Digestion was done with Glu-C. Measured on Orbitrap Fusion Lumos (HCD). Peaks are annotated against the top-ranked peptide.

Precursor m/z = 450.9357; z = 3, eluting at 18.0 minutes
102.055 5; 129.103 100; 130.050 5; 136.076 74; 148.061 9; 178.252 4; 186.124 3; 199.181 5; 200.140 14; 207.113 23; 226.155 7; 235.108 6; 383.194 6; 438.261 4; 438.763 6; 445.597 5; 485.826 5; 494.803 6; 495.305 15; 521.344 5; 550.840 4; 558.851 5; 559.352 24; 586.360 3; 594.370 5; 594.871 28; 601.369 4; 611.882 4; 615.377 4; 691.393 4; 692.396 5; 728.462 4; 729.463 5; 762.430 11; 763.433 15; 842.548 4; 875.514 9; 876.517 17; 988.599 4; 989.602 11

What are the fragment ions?
immonium E 102.055 | y1-H2O+ 130.050 | immonium Y 136.076 | y1+ 148.061 | a2+ 207.113 | b2+ 235.108 | y7++ 438.261 | y8++ 494.803 | y9++ 558.851 | y10++ 594.370 | y5+ 691.393 | y6+ 762.430 | y7+ 875.514 | y8+ 988.599

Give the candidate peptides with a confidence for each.
YAKLLAKRMKE (99%)

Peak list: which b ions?
b2.

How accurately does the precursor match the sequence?
The error is 0.0 ppm, given a calculated m/z of 450.9357.

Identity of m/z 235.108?
m/z 235.108 is assigned as b2+, that is, the first 2 residues (YA), charge 1+.